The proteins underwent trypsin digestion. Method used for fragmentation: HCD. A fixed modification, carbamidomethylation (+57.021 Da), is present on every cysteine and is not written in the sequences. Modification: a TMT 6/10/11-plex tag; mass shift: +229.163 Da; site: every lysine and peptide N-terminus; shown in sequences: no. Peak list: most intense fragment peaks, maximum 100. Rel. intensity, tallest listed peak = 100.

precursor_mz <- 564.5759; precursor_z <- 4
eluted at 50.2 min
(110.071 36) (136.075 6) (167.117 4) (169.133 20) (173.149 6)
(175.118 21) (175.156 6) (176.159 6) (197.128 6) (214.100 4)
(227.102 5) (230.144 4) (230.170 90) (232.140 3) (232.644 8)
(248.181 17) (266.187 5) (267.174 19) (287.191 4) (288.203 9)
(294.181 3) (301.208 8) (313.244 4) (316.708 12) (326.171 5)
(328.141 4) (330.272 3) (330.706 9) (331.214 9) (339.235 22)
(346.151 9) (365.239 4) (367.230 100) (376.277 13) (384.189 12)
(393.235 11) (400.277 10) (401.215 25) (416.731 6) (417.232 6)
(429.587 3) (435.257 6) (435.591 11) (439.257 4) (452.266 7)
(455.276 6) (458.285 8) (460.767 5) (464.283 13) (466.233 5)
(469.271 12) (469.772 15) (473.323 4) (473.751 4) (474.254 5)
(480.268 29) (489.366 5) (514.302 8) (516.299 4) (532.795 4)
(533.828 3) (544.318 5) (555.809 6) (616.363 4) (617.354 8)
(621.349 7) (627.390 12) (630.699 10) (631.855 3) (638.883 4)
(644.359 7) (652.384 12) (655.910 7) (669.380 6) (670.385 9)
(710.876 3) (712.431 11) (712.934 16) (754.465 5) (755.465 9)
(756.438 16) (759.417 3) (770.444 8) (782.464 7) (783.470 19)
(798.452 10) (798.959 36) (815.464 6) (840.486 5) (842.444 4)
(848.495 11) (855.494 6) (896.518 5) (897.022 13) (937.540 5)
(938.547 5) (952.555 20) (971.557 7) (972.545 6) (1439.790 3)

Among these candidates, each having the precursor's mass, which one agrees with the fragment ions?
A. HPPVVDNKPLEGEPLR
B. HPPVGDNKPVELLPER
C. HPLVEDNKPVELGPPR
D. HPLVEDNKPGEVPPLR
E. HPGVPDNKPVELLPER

B
Matched b and y ions by option: 9 for A, 18 for B, 5 for C, 6 for D and 16 for E.

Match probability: 0.99
Assignments: 175.118 y1, 401.215 y3, 514.302 y4, 627.390 y5, 756.438 y6, 855.494 y7, 952.555 y8, 712.431 y10 2+, 798.452 y12 2+, 896.518 y14 2+, 367.230 b1, 464.283 b2, 232.644 b2 2+, 330.706 b4 2+, 416.731 b6 2+, 473.751 b7 2+, 652.384 b8 2+, 435.257 b8 3+, 384.189 y3-NH3, 339.235 a1, 294.181 internal PPV, 326.171 internal PVE, 439.257 internal PVEL, 466.233 internal PPVGD, 644.359 internal GDNK, 840.486 internal PVGDNK, 110.071 imm H, 230.170 cleaved tag, 417.232 b6 2+ iso1, 712.934 y10 2+ iso1